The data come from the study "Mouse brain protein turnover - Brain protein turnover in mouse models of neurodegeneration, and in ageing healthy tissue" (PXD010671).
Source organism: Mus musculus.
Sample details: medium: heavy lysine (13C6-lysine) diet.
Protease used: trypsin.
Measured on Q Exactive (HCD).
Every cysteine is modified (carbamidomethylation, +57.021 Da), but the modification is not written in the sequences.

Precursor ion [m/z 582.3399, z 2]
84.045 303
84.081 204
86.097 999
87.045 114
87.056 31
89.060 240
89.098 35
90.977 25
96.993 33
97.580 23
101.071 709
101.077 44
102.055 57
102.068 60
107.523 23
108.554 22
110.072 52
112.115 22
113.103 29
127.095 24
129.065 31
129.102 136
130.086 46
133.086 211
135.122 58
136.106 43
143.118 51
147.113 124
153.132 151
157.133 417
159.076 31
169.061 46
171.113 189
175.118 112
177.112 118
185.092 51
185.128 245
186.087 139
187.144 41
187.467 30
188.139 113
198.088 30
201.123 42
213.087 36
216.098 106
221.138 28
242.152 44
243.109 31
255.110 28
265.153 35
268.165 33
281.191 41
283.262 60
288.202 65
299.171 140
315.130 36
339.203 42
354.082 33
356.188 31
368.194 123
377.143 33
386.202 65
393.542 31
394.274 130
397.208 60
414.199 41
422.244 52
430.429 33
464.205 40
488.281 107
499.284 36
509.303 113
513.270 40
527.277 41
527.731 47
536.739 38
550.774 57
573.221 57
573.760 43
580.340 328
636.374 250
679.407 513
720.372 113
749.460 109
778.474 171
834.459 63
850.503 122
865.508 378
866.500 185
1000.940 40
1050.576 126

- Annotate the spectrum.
  153.132 y1+ +K[Label:13C(6)], 394.274 y3+ +QL, 509.303 y4+ +D, 580.340 y5+ +A, 679.407 y6+ +V, 778.474 y7+ +V, 865.508 y8+ +S, 171.113 b2+ +LG, 299.171 b3+ +Q, 386.202 b4+ +S, 135.122 y1-H2O+, 136.106 y1-NH3+, 488.281 y9-H2O++, 368.194 b4-H2O+, 143.118 a2+, 315.130 int ADQ, 414.199 int VADQ, 84.045 Q-NH3 immonium, 86.097 L/I immonium, 101.071 Q immonium

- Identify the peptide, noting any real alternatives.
  LGQSVVADQLK[Label:13C(6)], secure, 99%

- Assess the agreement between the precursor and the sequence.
  The calculated m/z equals 582.3399; accordingly, the error equals -0.1 ppm.

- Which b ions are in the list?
  b2, b3 and b4.

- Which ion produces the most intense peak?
  Assignment for m/z 86.097: L/I immonium, i.e. the immonium ion of leucine or isoleucine.

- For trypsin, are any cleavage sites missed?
  None were missed.